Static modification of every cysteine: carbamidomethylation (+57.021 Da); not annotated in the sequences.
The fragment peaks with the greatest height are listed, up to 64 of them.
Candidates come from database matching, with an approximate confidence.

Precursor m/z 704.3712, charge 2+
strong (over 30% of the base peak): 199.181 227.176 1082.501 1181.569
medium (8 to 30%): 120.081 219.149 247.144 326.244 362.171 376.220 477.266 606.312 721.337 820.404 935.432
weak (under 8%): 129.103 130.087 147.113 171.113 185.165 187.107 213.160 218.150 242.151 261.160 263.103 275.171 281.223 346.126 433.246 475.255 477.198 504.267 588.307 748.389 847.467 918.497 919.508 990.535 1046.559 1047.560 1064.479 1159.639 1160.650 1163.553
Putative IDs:
1. LIVFDVDETTGAK (very high, 99%)
Precursor mass error: -1.0 ppm; Share of listed intensity explained: 93%; Cleavages seen: 11 of 12; From protein: DNA-directed RNA polymerase subunit beta (rpoB, A1B015); Residues: 106-118; Order not shown by the fragments: none
Peak annotations: 199.181 a2 | 227.176 b2 | 1082.501 y10 | 1181.569 y11 | 935.432 y9 | 219.149 int(VF-28) | 120.081 F immonium | 721.337 y7 | 820.404 y8 | 247.144 int(VF) | 326.244 b3 | 362.171 int(VFD) | 376.220 y4 | 477.266 y5 | 606.312 y6 | 275.171 y3 | 185.165 int(IV-28) | 263.103 int(FD) | 213.160 int(IV) | 147.113 y1 | 129.103 y1-18 | 218.150 y2 | 130.087 y1-17 | 477.198 int(FDVD) | 1163.553 y11-18 | 475.255 int(IVFD) | 346.126 int(DET)

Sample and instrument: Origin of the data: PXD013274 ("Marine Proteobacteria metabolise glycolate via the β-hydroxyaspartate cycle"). Source organism: Paracoccus denitrificans PD1222. Recorded for this sample: strain: PD1222; material: cells; time: mid-exponential phase; extract: SDS lysate, tryptic peptides (SP3). Protease: trypsin. Data acquired on Q Exactive.